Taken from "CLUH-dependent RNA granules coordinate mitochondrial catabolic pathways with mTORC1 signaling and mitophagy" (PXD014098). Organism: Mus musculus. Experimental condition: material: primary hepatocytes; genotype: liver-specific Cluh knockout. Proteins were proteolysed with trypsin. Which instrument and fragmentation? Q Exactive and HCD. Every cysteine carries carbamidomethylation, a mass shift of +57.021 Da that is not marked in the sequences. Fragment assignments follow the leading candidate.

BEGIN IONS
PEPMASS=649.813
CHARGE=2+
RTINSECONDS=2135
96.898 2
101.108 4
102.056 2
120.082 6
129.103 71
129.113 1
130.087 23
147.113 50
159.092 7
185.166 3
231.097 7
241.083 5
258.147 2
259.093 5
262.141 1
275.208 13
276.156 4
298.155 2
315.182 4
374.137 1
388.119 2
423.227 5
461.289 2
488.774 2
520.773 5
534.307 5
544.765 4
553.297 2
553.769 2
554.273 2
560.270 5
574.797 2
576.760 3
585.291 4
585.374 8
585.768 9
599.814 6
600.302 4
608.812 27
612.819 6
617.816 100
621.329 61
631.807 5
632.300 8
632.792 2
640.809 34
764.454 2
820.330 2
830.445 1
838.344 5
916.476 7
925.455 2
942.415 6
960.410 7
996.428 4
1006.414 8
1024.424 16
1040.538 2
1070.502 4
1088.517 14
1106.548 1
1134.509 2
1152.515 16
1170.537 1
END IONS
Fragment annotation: 147.113 = y1, 275.208 = y2, 461.289 = y3, 764.454 = y5, 1040.538 = y7, 520.773 = y7^2+, 585.291 = y8^2+, 259.093 = b2, 838.344 = b6, 1024.424 = b7, 1152.515 = b8, 576.760 = b8^2+, 129.103 = y1-H2O, 130.087 = y1-NH3, 488.774 = y7-CH4SO^2+, 553.297 = y8-CH4SO^2+, 241.083 = b2-H2O, 388.119 = b3-H2O, 820.330 = b6-H2O, 1006.414 = b7-H2O, 1088.517 = b8-CH4SO, 1134.509 = b8-H2O, 102.056 = a1, 231.097 = a2, 996.428 = a7, 617.816 = p-CH4SO^2+, 640.809 = p-H2O^2+, 101.108 = Imm-K, 120.082 = Imm-F, 129.113 = Imm-R, 159.092 = Imm-W
What it could be: {"EEM[Oxidation]ERFWKK": "almost certain, 99%"}
PTMs: oxidation on M3; Bonds covered: 6 of 8; Source protein: Succinate dehydrogenase cytochrome b560 subunit, mitochondrial (Sdhc, Q9CZB0); Location: 36-44; Organism: Mus musculus; Precursor neutral mass: 1297.611 Da; Order not fixed by the main ion series: M3-E4, R5-F6